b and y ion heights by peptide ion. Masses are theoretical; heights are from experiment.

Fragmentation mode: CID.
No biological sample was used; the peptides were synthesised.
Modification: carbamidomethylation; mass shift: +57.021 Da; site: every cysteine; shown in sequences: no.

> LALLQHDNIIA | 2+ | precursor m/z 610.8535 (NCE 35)
1036.579|0.020 "y9";1018.568|0.670 "b9";923.495|0.020 "y8"
905.484|0.090 "b8";810.410|0.020 "y7";682.352|0.010 "y6"
566.330|1.000 "b10(2+)";554.311|0.020 "y10(2+)";545.293|0.040 "y5"
539.355|0.010 "b5";518.793|0.030 "y9(2+)";509.788|0.900 "b9(2+)"
453.246|0.070 "b8(2+)";411.297|0.010 "b4";298.213|0.010 "b3"
203.139|0.070 "y2"

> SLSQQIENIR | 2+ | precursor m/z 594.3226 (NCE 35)
1013.526|0.150 "b9";987.522|0.350 "y8";900.490|0.180 "y7"
786.399|0.110 "b7";772.431|0.480 "y6";657.357|0.180 "b6"
644.373|0.460 "y5";550.807|0.090 "y9(2+)";544.273|0.160 "b5"
531.289|0.640 "y4";494.265|1.000 "y8(2+)";450.749|0.100 "y7(2+)"
416.214|0.040 "b4";402.246|0.310 "y3";386.719|0.030 "y6(2+)"
288.155|0.170 "b3";201.123|0.090 "b2";175.119|0.060 "y1"

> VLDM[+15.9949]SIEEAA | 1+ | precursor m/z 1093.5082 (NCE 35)
1004.461|1.000 "b9";933.423|0.470 "b8";881.356|0.050 "y8"
804.381|0.140 "b7";766.329|0.010 "y7";675.338|0.120 "b6"
562.254|0.020 "b5";475.222|0.020 "b4"

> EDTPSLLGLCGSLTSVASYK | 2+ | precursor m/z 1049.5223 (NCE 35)
1951.932|0.020 "b19";1788.868|0.020 "b18";1752.920|0.020 "y17"
1701.836|0.050 "b17";1655.867|0.030 "y16";1630.799|0.060 "b16"
1568.835|0.060 "y15";1531.731|0.010 "b15";1455.751|0.320 "y14"
1444.699|0.050 "b14";1343.651|0.350 "b13";1342.667|1.000 "y13"
1285.646|0.170 "y12";1230.567|0.020 "b12";1172.562|0.560 "y11"
1143.535|0.040 "b11";1086.514|0.090 "b10";1012.531|0.380 "y10"
985.001|0.040 "y19(2+)";955.509|0.100 "y9";927.487|0.160 "y18(2+)"
926.483|0.180 "b9";876.964|0.780 "y17(2+)";868.477|0.090 "y8"
828.437|0.020 "y16(2+)";813.399|0.030 "b8";784.921|0.030 "y15(2+)"
756.377|0.160 "b7";755.393|0.140 "y7";728.379|0.030 "y14(2+)"
671.837|0.010 "y13(2+)";654.346|0.120 "y6";643.293|0.030 "b6"
586.784|0.010 "y11(2+)";567.314|0.040 "y5";530.209|0.020 "b5"
506.769|0.030 "y10(2+)";468.245|0.140 "y4";397.208|0.080 "y3"
310.176|0.010 "y2"